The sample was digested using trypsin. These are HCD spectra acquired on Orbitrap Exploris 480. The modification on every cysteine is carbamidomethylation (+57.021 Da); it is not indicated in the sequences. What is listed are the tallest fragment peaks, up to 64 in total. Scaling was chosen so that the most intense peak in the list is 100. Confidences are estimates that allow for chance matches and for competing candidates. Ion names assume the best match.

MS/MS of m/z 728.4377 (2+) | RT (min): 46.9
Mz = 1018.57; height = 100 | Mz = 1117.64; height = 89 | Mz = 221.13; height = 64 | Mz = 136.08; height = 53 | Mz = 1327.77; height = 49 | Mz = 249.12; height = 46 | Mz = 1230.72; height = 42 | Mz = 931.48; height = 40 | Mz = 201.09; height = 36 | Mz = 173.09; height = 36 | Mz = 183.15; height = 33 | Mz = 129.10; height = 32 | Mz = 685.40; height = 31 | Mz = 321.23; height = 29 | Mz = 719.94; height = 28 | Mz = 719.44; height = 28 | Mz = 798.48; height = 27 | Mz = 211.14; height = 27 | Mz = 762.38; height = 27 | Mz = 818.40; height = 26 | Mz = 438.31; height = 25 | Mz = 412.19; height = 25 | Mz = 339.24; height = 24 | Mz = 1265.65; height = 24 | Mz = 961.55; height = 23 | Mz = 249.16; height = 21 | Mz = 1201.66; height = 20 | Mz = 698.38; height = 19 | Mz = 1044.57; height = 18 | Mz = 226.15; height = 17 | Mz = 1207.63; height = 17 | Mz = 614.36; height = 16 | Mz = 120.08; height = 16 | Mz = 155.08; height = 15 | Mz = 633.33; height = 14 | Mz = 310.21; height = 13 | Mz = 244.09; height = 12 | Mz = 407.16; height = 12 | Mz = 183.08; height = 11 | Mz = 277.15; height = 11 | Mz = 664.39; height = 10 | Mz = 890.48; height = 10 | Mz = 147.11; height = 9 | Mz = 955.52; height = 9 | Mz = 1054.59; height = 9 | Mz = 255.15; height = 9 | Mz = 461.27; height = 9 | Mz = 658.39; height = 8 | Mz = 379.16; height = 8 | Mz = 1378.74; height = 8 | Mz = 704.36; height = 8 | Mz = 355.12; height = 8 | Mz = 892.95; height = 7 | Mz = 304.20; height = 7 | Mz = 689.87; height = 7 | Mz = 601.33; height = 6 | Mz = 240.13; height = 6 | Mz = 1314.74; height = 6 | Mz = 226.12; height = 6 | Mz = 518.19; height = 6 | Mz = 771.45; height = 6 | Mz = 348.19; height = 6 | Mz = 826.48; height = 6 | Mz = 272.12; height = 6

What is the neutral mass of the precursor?
By the relation M = (m/z − 1.00728) × 2, M is 1454.861 Da.

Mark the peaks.
136.08 Imm-Y, 155.08 internal-TA-H2O, 173.09 internal-TA, 183.15 internal-PI-CO, 211.14 internal-PI, 226.15 b2, 249.16 internal-YI-CO, 255.15 y2-NH3, 277.15 internal-YI, 310.21 internal-PIV, 321.23 b3-H2O, 339.24 b3, 438.31 b4, 614.36 y6, 658.39 b6, 664.39 y13^2, 685.40 y7, 719.44 parent-H2O^2, 719.94 parent-H2O^2+i, 798.48 y8, 961.55 y9, 1018.57 y10, 1117.64 y11, 1230.72 y12, 1327.77 y13

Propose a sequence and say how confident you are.
KPIVGYIAGLTAPR (prob. 0.99)